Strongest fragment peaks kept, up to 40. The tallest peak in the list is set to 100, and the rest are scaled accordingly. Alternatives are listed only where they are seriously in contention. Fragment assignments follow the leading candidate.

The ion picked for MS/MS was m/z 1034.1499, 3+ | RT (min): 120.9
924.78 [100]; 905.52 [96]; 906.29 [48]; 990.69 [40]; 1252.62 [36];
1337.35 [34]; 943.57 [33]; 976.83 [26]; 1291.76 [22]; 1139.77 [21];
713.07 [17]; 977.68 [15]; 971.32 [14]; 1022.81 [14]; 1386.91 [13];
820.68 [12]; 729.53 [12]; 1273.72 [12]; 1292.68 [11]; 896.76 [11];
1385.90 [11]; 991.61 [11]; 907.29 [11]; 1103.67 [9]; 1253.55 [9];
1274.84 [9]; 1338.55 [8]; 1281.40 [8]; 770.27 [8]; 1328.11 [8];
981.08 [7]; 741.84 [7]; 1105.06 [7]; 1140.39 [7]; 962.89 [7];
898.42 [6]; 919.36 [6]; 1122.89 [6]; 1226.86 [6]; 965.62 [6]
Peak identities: [(713.07, "y14++"), (729.53, "y7"), (770.27, "y16++"), (820.68, "y17++"), (905.52, "y19++"), (943.57, "y30+++ or b21++"), (976.83, "y31+++"), (990.69, "y21++"), (1122.89, "b25++"), (1139.77, "y24++"), (1140.39, "y11-NH3"), (1273.72, "b14-H2O"), (1274.84, "b14-H2O isotope"), (1291.76, "b14"), (1292.68, "b14 isotope"), (1337.35, "y28++"), (1385.90, "y29++")]
Potential peptides:
* GDTGPP[Oxidation]GPQGLQGLP[Oxidation]GTGGPP[Oxidation]GENGKP[Oxidation]GEP[Oxidation]GP[Oxidation]K	less likely, 20%
* GDTGPP[Oxidation]GPQGLQGLP[Oxidation]GTGGP[Oxidation]P[Oxidation]GENGKP[Oxidation]GEP[Oxidation]GPK	less likely, 10%
These differ only in where the modification sits.

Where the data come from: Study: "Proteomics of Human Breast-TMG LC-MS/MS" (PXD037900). Sample conditions: organism: Homo sapiens; material: decellularized breast tissue extracellular matrix; method: nanoLC-MS/MS, LTQ-Orbitrap Elite. Digestion protease: trypsin. Fragmentation mode: CID. Low-resolution MS/MS; allow 0.5 m/z on fragment masses.